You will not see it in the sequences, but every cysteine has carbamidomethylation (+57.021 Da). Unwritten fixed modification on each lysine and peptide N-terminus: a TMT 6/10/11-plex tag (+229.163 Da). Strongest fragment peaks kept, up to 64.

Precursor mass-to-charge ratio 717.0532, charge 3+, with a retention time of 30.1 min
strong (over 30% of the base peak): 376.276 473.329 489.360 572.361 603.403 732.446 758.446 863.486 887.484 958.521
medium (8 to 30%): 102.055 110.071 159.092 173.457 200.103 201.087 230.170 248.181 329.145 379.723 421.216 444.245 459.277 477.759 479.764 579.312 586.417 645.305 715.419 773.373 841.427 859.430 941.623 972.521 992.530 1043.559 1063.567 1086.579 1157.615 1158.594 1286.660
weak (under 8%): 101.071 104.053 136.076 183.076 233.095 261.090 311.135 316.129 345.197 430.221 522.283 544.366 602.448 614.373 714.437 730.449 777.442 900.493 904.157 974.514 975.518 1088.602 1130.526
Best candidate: TQLWEAQAEMENIK (0.99)
Chemical formula: C89[13C]8H155N21[15N]2O29S | Calculated monoisotopic mass: 2148.1291 Da | Mass error: +4.0 ppm | Matched intensity: 63% | From protein: Rab GTPase-binding effector protein 1 (RABEP1, Q15276) | Residues: 76-89 | Organism: Homo sapiens
Fragment annotation: 376.276 = y1 | 489.360 = y2 | 603.403 = y3 | 732.446 = y4 | 863.486 = y5 | 992.530 = y6 | 1063.567 = y7 | 459.277 = b2 | 572.361 = b3 | 758.446 = b4 | 887.484 = b5 | 958.521 = b6 | 1086.579 = b7 | 1157.615 = b8 | 1286.660 = b9 | 714.437 = y4-H2O | 715.419 = y4-NH3 | 974.514 = y6-H2O | 544.366 = a3 | 730.449 = a4 | 183.076 = EA-H2O internal | 200.103 = AQ internal | 201.087 = EA internal | 233.095 = EM-CO internal | 261.090 = EM internal | 311.135 = EAQ-H2O internal | 316.129 = WE internal | 329.145 = EAQ internal | 101.071 = Imm-Q | 102.055 = Imm-E | 104.053 = Imm-M | 159.092 = Imm-W | 230.170 = cleaved tag | 975.518 = y6-H2O iso1

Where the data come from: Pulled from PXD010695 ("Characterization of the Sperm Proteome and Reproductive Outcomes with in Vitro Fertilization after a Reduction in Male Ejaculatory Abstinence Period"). Sample organism: Homo sapiens. Experimental condition: material: sperm from semen; clinical group: normal. enzyme=trypsin. The mass spectrometer used was Orbitrap Fusion, with HCD as the fragmentation method.